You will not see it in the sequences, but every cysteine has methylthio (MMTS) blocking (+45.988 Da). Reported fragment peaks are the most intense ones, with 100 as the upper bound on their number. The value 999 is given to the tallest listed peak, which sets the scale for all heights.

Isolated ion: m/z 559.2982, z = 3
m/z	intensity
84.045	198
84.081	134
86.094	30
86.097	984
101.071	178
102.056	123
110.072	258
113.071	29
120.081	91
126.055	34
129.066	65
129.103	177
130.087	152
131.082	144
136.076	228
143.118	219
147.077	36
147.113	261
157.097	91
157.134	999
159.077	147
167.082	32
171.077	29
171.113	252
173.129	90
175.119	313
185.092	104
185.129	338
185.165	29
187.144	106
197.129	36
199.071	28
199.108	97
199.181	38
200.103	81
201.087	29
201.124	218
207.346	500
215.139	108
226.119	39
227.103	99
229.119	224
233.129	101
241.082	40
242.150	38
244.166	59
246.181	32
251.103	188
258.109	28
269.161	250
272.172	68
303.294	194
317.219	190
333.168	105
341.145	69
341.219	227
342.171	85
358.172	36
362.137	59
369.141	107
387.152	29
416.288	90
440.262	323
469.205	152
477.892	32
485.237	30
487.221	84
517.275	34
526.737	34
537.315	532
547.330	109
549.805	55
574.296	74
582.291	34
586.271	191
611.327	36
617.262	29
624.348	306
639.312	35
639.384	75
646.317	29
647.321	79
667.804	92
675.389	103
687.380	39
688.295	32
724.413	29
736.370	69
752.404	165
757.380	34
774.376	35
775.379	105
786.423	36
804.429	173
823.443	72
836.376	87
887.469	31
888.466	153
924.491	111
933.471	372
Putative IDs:
1. VAPENQLTAQSPPAPR (prob. 99%)
Chemical formula: C72H118N22O24
Monoisotopic mass: 1674.8689 Da
Error: +2.3 ppm
Matched intensity: 31%
Backbone bonds with an ion: 8 of 15
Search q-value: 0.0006
Protein match: Protein ELYS (Ahctf1, Q8CJF7)
Species: Mus musculus
Neutral mass: 1674.873 Da
Order not shown by the fragments: V1-A2, P3-Q6, L7-T8, A9-Q10, P13-A14
Fragment ions:
84.045,imm(E-H2O)
86.097,imm(L/I)
101.071,imm(Q)
102.056,imm(E)
143.118,a2
171.113,b2
175.119,y1
269.161,y5²⁺
272.172,y2
341.145,int. PEN
440.262,y4
469.205,int. PENQ
485.237,int. ENQL
537.315,y5
582.291,int. PENQL
624.348,y6
639.312,b6
823.443,y8

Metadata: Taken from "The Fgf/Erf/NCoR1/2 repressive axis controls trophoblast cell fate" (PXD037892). The origin of the sample is Mus musculus. Digestion protease: trypsin. MS2 fragmentation method: HCD.